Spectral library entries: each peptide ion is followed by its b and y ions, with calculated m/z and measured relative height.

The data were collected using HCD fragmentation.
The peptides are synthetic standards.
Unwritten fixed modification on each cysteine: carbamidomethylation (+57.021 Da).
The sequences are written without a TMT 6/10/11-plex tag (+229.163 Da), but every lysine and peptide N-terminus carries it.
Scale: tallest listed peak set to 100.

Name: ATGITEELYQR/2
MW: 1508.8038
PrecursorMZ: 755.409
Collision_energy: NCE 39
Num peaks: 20
175.12 87 y1
301.21 68 b1
303.18 13 y2
402.26 27 b2
459.28 42 b3
466.24 21 y3
572.36 61 b4
579.32 60 y4
673.41 32 b5
708.37 36 y5
802.45 55 b6
837.41 9 y6
931.49 100 b7
938.46 25 y7
1044.58 43 b8
1051.54 7 y8
1108.56 26 y9
1207.64 11 b9
1209.61 36 y10
1335.70 11 b10

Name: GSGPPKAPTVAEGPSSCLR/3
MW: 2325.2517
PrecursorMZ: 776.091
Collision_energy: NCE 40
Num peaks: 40
175.12 44 y1
287.19 19 b1
288.20 9 y2
360.18 1 y6²⁺
374.22 25 b2
431.25 55 b3
448.23 6 y3
491.81 97 b6²⁺
527.33 74 b7²⁺
528.30 14 b4
535.27 7 y4
575.85 5 b8²⁺
622.30 5 y5
625.35 1 b5
626.38 50 b9²⁺
675.91 34 b10²⁺
711.43 30 b11²⁺
719.35 18 y6
775.95 29 b12²⁺
804.46 26 b13²⁺
851.46 3 y14²⁺
852.99 1 b14²⁺
896.50 19 b15²⁺
899.99 10 y15²⁺
905.41 22 y8
940.02 4 b16²⁺
948.51 15 y16²⁺
976.45 47 y9
977.02 8 y17²⁺
982.61 11 b6
1020.54 5 y18²⁺
1053.65 9 b7
1075.52 26 y10
1176.57 14 y11
1251.75 1 b9
1273.62 100 y12
1344.66 34 y13
1350.81 2 b10
1701.92 2 y14
1798.97 5 y15

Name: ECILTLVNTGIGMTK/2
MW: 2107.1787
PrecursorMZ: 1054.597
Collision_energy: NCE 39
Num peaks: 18
359.21 51 b1
376.28 41 y1
477.32 47 y2
519.24 100 b2
608.36 20 y3
632.33 94 b3
665.39 78 y4
745.41 90 b4
778.47 17 y5
835.49 43 y6
846.46 96 b5
936.54 23 y7
959.54 44 b6
1050.58 42 y8
1058.61 26 b7
1149.65 26 y9
1262.73 26 y10
1363.78 20 y11

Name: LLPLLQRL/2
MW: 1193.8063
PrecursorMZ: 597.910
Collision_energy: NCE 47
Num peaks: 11
132.10 6 y1
288.20 9 y2
343.25 100 b1
416.26 10 y3
456.34 91 b2
529.35 5 y4
553.39 7 b3
666.48 19 b4
739.48 8 y6
779.56 2 b5
852.57 2 y7

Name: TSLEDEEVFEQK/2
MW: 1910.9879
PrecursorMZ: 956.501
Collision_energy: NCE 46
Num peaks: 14
331.22 75 b1
376.28 43 y1
418.25 92 b2
504.33 31 y2
531.33 31 b3
633.38 16 y3
660.38 34 b4
775.40 100 b5
780.45 11 y4
879.51 3 y5
904.45 43 b6
1033.49 34 b7
1132.56 4 b8
1252.63 1 y8

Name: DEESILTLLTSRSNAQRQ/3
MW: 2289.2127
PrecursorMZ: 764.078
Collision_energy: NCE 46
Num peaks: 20
147.08 10 y1
303.18 6 y2
345.20 29 b1
431.24 3 y3
474.24 22 b2
502.27 4 y4
603.28 43 b3
616.32 5 y5
690.31 100 b4
703.35 11 y6
744.42 2 y13²⁺
794.44 2 b12²⁺
803.40 59 b5
844.48 2 y15²⁺
894.98 1 b14²⁺
916.48 22 b6
973.52 9 y17²⁺
994.53 3 b16²⁺
1017.53 8 b7
1130.61 2 b8

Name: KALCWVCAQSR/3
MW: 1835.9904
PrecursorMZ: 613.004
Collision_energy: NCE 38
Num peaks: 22
175.12 53 y1
262.15 12 y2
294.22 32 b1²⁺
329.74 47 b2²⁺
386.28 33 b3²⁺
390.21 6 y3
461.25 21 y4
466.29 100 b4²⁺
559.33 72 b5²⁺
587.43 15 b1
608.87 42 b6²⁺
621.28 62 y5
658.47 13 b2
688.88 24 b7²⁺
720.35 43 y6
724.40 8 b8²⁺
771.55 10 b3
906.43 28 y7
931.58 11 b4
1117.66 6 b5
1179.54 12 y9
1250.58 21 y10

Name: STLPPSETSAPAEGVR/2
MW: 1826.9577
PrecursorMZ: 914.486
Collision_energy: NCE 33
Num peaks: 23
175.12 11 y1
317.20 13 b1
331.21 19 y3
418.25 49 b2
460.25 2 y4
531.33 100 b3
600.80 2 y12²⁺
628.34 8 y6
649.32 37 y13²⁺
699.38 4 y7
786.41 4 y8
812.47 2 b6
887.46 10 y9
941.51 4 b7
1016.50 2 y10
1042.56 2 b8
1103.53 3 y11
1129.59 1 b9
1200.59 15 y12
1297.64 58 y13
1410.72 3 y14
1497.76 1 b13
1511.77 2 y15